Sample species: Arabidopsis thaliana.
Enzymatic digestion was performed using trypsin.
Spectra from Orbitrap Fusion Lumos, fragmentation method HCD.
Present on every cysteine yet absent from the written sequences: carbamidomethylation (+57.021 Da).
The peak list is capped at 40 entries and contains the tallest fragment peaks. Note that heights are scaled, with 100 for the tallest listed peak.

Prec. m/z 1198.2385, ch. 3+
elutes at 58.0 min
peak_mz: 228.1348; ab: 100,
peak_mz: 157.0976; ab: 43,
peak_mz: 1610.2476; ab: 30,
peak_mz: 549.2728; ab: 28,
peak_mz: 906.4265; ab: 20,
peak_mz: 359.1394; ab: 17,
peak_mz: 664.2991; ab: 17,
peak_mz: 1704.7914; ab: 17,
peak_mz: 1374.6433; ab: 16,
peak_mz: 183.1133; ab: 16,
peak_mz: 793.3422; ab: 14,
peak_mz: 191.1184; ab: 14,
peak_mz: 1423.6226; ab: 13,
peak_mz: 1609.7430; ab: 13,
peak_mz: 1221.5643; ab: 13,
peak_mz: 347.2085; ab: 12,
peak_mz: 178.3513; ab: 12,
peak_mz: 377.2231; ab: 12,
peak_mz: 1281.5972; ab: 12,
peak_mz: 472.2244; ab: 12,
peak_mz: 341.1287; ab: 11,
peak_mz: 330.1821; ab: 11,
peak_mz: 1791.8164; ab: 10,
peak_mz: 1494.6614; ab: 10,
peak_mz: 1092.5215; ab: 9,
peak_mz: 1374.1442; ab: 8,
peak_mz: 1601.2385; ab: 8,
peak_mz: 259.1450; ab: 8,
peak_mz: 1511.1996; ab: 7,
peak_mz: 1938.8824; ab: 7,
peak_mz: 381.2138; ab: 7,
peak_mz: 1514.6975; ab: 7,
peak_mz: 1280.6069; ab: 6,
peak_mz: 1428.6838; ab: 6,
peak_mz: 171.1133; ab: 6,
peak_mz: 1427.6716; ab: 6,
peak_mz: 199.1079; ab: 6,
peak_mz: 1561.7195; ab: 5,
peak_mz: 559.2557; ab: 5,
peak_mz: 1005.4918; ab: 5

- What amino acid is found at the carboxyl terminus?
  K, lysine.

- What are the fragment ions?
  y3 at 377.2231 | y5 at 549.2728 | y6 at 664.2991 | y7 at 793.3422 | y8 at 906.4265 | y9 at 1005.4918 | y10 at 1092.5215 | y11 at 1221.5643 | y13 at 1423.6226 | y14 at 1494.6614 | y16 at 1704.7914 | y17 at 1791.8164 | y18 at 1938.8824 | y26 2+ at 1374.1442 | y30 2+ at 1609.7430 | b2 at 157.0976 | b3 at 228.1348 | y30-NH3 2+ at 1601.2385 | VA internal at 171.1133 | PT internal at 199.1079 | PTC-H2O internal at 341.1287 | PTC internal at 359.1394 | PTCI internal at 472.2244 | PTCIS internal at 559.2557 | y26 2+ isotope at 1374.6433 | y30 2+ isotope at 1610.2476

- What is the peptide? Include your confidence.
  GVAFPTCISVNNTVGHFSPLASDESVLEDGDMVK (prob. 99%)

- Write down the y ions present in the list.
  y3, y5, y6, y7, y8, y9, y10, y11, y13, y14, y16, y17, y18, y26 and y30.

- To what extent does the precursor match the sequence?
  Theory gives m/z 1198.2360; the error is then +2.1 ppm.